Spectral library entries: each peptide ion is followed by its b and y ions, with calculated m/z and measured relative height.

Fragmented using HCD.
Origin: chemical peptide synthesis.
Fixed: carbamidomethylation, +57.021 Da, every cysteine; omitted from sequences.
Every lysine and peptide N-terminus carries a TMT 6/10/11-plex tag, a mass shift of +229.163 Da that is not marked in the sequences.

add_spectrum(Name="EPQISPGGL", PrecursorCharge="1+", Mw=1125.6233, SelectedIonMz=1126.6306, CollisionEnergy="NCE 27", mz_array=[343.198,359.213,430.230,456.266,543.314,584.324,697.408,768.425,784.440,938.514,995.536], intensity_array=[130,340,110,30,30,230,630,750,1000,50,60], assignment=["y4","b1","y5","b2","y6","b3","b4","y8","b5","b7","b8"])

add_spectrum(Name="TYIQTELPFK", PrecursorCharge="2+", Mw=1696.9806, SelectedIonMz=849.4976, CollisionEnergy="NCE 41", mz_array=[331.218,376.276,494.281,523.344,607.365,620.397,733.481,735.424,836.472,862.524,963.571,965.514,1078.598,1091.630], intensity_array=[730,570,880,150,430,1000,190,390,210,50,60,390,100,20], assignment=["b1","y1","b2","y2","b3","y3","y4","b4","b5","y5","y6","b6","b7","y7"])

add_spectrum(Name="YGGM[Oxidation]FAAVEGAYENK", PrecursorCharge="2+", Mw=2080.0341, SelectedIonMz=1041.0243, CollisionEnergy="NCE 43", mz_array=[376.276,393.234,450.255,490.319,507.276,619.361,654.312,782.425,801.380,853.462,872.417,910.483,943.455,1039.526,1138.594,1209.631], intensity_array=[970,890,550,870,1000,330,110,310,80,140,70,240,50,100,80,50], assignment=["y1","b1","b2","y2","b3","y3","b4","y4","b5","y5","b6","y6","b7","y7","y8","y9"])

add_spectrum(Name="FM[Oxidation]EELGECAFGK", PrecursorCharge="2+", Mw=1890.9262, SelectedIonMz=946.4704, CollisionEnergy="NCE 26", mz_array=[376.276,377.239,433.297,524.274,580.366,651.403,653.317,782.359,811.433,895.443,940.476,952.465,997.497,1081.507,1110.582,1239.624,1241.538,1312.575,1368.667,1459.644,1515.702,1516.665], intensity_array=[730,580,900,260,560,350,320,590,730,570,210,170,1000,450,580,470,110,220,190,310,220,250], assignment=["y1","b1","y2","b2","y3","y4","b3","b4","y5","b5","y6","b6","y7","b7","y8","y9","b8","b9","y10","b10","y11","b11"])

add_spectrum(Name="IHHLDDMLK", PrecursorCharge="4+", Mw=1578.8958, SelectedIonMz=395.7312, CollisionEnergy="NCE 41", mz_array=[240.660,309.190,343.254,365.732,376.276,423.245,480.313,480.759,489.360,617.372], intensity_array=[20,340,360,60,950,250,1000,280,160,140], assignment=["b2^2+","b3^2+","b1","b4^2+","y1","b5^2+","b2","b6^2+","y2","b3"])

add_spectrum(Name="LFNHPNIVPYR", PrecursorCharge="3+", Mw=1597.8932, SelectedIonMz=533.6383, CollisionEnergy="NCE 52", mz_array=[175.119,218.121,338.182,343.254,371.216,435.235,476.764,490.323,534.303,604.366,647.388,741.424,761.430,858.483], intensity_array=[630,20,70,1000,40,510,50,620,280,590,100,70,150,70], assignment=["y1","y3^2+","y2","b1","b4^2+","y3","b6^2+","b2","y4","b3","y5","b4","y6","y7"])

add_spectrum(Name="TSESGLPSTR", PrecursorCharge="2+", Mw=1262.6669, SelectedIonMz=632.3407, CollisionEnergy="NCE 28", mz_array=[175.119,276.167,331.218,418.250,460.251,547.292,573.336,634.325,691.346,717.389,804.430,846.432,933.464,988.515,1089.562], intensity_array=[610,60,390,120,300,510,50,170,300,440,1000,80,270,90,150], assignment=["y1","y2","b1","b2","y4","b3","y5","b4","b5","y7","b6","y8","y9","b8","b9"])

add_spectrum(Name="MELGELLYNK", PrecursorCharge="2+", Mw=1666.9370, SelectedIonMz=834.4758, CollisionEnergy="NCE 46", mz_array=[361.211,376.276,490.253,490.319,603.337,653.382,654.374,660.359,766.466,789.401,879.550,902.485,1015.570,1065.614], intensity_array=[700,400,1000,250,330,200,60,420,90,960,20,270,80,20], assignment=["b1","y1","b2","y2","b3","y3","y9^2+","b4","y4","b5","y5","b6","b7","y7"])

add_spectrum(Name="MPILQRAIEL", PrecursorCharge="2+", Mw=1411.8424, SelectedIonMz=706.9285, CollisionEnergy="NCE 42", mz_array=[132.102,261.145,361.211,458.263,484.799,520.318,526.827,571.348,576.860,601.367,641.381,684.432,729.425,812.490,842.509,955.594,968.591,1052.646], intensity_array=[40,10,1000,110,240,80,10,650,50,80,60,390,120,130,180,90,20,780], assignment=["y1","y2","b1","b2","b6^2+","b7^2+","y9^2+","b3","b8^2+","y5","b9^2+","b4","y6","b5","y7","y8","b6","y9"])